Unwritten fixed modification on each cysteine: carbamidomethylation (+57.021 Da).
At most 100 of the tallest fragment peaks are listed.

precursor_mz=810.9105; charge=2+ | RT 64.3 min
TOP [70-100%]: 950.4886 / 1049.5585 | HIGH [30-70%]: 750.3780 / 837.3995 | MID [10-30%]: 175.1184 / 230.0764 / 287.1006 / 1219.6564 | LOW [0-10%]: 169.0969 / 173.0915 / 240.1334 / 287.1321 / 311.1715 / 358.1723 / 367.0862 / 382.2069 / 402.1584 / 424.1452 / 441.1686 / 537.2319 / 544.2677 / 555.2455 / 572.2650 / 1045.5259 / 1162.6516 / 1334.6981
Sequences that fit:
* TANDGIVLSGTASSTAR - 0.99
Modifications: none
Molecular formula: C65H113N21O27
Calculated mass: 1619.8115 Da
Precursor mass error: -3.1 ppm
Intensity explained: 85%
Backbone bonds with an ion: 9 of 16
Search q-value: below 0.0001
Measured neutral mass: 1619.806 Da
Residues whose order the peaks leave open: T1-A2, G10-A16
Peak labels: 1049.5585 y11, 950.4886 y10, 837.3995 y9, 750.3780 y8, 1219.6564 y13, 175.1184 y1, 230.0764 int(ND), 441.1686 b5-H2O, 1334.6981 y14, 173.0915 b2, 544.2677 a6, 1162.6516 y12, 402.1584 b4, 572.2650 b6, 287.1321 b3, 555.2455 b6-NH3

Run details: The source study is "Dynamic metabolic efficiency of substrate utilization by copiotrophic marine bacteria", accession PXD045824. The study covers Alteromonas macleodii and Ruegeria pomeroyi DSS-3. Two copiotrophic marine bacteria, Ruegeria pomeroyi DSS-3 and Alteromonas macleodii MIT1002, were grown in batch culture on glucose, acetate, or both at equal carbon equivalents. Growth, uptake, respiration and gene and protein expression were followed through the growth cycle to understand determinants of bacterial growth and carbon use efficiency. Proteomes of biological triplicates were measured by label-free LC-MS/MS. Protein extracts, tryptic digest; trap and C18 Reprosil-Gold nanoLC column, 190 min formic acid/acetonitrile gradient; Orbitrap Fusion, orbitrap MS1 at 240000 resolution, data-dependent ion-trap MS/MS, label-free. Conditions of this sample: strain: DSS-3; material: cells; medium: acetate. Peptides were produced with trypsin as the protease. Note that the instrument was Orbitrap Fusion.